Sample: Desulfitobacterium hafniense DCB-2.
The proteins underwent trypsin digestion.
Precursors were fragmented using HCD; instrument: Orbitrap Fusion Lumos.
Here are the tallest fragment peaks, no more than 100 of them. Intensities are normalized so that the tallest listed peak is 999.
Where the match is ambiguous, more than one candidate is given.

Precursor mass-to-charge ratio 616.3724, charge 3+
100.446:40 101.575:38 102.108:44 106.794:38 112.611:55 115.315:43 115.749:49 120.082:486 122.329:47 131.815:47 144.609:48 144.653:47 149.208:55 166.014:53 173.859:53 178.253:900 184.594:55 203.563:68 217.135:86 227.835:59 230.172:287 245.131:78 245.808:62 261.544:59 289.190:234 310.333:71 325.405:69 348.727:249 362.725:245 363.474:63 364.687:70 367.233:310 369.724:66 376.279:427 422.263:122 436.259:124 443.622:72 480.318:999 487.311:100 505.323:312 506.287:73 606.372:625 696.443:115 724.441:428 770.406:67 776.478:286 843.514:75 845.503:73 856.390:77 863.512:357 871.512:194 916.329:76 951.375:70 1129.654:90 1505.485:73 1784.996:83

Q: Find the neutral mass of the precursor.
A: 1846.095 Da; that is (m/z − 1.00728) times 3.

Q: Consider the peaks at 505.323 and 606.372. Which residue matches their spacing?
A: A difference of 101.049 is observed; it matches threonine (T), residue mass 101.048.

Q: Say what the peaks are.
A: 120.082 imm. F; 217.135 internal PF-CO; 230.172 cleaved tag; 245.131 internal PF; 289.190 b3²⁺; 362.725 b4²⁺; 367.233 b1; 376.279 y1; 436.259 b5²⁺; 480.318 b2; 487.311 y2-H2O; 505.323 y2; 606.372 y3; 696.443 a4; 724.441 b4; 776.478 y5; 843.514 a5; 845.503 y6-H2O; 863.512 y6; 871.512 b5

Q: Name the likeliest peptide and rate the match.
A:
#1 (+229.16)-HLPFFLSGLTEK(+229.16) - 0.99

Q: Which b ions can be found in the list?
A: b1, b2, b3, b4 and b5.